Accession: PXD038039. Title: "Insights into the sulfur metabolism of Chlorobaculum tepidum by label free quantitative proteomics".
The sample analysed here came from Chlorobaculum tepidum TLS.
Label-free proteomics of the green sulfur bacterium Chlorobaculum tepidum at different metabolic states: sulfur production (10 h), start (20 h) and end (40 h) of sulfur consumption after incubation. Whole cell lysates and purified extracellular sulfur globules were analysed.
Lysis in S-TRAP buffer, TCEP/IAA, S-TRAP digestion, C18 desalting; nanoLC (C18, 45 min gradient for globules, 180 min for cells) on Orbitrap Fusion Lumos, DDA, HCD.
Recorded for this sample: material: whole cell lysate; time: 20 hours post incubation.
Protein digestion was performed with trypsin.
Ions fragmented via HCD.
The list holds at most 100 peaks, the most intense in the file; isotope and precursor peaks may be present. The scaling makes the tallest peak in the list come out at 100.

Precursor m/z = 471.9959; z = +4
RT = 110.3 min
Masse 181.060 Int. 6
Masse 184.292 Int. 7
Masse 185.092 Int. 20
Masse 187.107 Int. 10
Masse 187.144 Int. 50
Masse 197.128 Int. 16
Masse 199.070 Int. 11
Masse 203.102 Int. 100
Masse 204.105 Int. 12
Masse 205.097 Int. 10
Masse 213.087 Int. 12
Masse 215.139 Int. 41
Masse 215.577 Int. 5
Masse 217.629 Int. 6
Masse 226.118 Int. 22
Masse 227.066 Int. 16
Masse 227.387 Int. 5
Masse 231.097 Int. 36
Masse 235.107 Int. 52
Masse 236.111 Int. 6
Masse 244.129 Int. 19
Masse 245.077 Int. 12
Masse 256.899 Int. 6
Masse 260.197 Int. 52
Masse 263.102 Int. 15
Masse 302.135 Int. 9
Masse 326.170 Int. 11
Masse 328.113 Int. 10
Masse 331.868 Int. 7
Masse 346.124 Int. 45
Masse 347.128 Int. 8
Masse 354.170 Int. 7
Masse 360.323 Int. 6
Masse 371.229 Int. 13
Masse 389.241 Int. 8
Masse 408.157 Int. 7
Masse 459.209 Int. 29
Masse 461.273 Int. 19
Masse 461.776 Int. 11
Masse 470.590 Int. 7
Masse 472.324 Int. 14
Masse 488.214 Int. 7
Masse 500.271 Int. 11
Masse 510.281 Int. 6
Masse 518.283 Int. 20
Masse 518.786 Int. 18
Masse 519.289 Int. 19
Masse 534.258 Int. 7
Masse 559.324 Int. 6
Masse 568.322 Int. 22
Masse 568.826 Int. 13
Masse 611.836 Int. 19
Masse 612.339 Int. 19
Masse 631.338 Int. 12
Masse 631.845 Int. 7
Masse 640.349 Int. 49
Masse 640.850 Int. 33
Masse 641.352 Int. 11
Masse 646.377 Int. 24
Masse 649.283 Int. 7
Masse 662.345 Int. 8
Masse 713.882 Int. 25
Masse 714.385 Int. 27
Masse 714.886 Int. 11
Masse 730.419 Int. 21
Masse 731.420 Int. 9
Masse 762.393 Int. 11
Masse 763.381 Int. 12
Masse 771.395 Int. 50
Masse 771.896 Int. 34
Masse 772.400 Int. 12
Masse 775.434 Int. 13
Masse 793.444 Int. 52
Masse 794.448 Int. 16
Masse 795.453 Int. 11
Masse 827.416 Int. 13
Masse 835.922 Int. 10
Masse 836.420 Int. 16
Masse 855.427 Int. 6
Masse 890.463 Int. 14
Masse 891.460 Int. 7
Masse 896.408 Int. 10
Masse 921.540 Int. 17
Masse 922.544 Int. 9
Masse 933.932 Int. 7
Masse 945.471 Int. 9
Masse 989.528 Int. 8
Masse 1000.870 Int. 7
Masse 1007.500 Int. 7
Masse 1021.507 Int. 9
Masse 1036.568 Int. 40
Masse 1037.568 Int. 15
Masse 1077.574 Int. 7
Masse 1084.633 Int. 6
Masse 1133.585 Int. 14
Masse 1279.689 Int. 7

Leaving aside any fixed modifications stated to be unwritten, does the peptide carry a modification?
No.

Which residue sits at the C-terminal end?
It is lysine (K).

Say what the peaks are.
y2 +LK = 260.197; y3 +E = 389.241; y4 +E = 518.283; y5 +K = 646.377; y6 +F = 793.444; y7 +K = 921.540; y7^2 = 461.273; y8 +D = 1036.568; y9^2 +V = 568.322; y10^2 +S = 611.836; y11 +G = 1279.689; y11^2 = 640.349; y12^2 +F = 713.882; y13^2 +D = 771.395; y14^2 +E = 835.922; b2 +IT = 215.139; b4 +ED = 459.209; y3-H2O = 371.229; y4-H2O = 500.271; y6-H2O = 775.434; y11-H2O^2 = 631.338; y13-H2O^2 = 762.393; b2-H2O = 197.128; b3-H2O = 326.170; a2 = 187.144; internal SV = 187.107; internal TE-CO = 203.102; internal FG = 205.097; internal TE-H2O = 213.087; internal ED-H2O = 227.066; internal TE = 231.097; internal DF-CO = 235.107; internal DK = 244.129; internal ED = 245.077; internal DF = 263.102; internal SVD = 302.135; internal TED-H2O = 328.113; internal TED = 346.124; internal DKFK = 519.289; internal FKEE = 534.258; internal TE-CO+i = 204.105; internal DF-CO+i = 236.111; internal TED+i = 347.128; y7^2+i = 461.776; y9^2+i = 568.826; y10^2+i = 612.339; y11^2+i = 640.850; y11^2+2i = 641.352; y12^2+i = 714.385; y12^2+2i = 714.886; y13^2+i = 771.896; y13^2+2i = 772.400; y6+i = 794.448; y6+2i = 795.453; y14^2+i = 836.420; y7+i = 922.544; y8+i = 1037.568

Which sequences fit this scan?
ITEDFGSVDKFKEELK
Match confidence: 0.99

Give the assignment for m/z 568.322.
m/z 568.322, ion y9^2, the last 9 residues (VDKFKEELK), charge 2+.

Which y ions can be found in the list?
y2, y3, y4, y5, y6, y7, y8, y9, y10, y11, y12, y13 and y14.

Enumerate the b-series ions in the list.
b2 and b4.

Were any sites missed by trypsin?
2 altogether: after K10 and K12.